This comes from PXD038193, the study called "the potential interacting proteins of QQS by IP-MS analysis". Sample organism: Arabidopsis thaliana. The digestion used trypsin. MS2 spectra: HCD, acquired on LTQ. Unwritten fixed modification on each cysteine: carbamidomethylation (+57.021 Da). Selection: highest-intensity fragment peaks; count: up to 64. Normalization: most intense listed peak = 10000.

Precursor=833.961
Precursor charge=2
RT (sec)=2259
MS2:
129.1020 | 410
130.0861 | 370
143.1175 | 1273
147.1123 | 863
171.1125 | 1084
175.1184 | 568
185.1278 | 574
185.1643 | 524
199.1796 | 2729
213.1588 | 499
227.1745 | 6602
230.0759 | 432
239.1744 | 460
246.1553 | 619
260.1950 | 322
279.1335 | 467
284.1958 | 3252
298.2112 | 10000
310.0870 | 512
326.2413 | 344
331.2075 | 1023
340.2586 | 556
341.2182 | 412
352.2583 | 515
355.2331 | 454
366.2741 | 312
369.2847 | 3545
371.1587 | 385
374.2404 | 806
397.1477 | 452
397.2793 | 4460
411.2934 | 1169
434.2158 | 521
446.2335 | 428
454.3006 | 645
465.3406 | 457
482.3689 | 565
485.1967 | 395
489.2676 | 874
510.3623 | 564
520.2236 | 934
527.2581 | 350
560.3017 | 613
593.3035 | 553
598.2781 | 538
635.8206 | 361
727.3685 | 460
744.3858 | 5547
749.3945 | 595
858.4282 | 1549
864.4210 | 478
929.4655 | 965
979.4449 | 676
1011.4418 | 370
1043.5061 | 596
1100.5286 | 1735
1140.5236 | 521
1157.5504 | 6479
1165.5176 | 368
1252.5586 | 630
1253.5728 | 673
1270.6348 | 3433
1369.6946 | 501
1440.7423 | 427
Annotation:
147.1123 y1
260.1950 y2
374.2404 y3
489.2676 y4
560.3017 y5
744.3858 y7
858.4282 y8
929.4655 y9
1043.5061 y10
1100.5286 y11
1157.5504 y12
1270.6348 y13
635.8206 y13(2+)
1369.6946 y14
1440.7423 y15
227.1745 b2
298.2112 b3
397.2793 b4
510.3623 b5
129.1020 y1-H2O
130.0861 y1-NH3
1140.5236 y12-NH3
199.1796 a2
369.2847 a4
482.3689 a5
143.1175 internal AV-CO
171.1125 internal AV
185.1278 internal LA
185.1643 internal VL-CO
213.1588 internal VL
230.0759 internal DN
284.1958 internal LAV
341.2182 internal AVLG
485.1967 internal PSADN
598.2781 internal PSADNI
Ranked matches: {"LLAVLGGNANPSADNIK": "firm, 99%"}
Modifications: none
Elemental formula: C72H123N21O24
Bond coverage: 14 of 16
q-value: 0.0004
Measured neutral mass: 1665.907 Da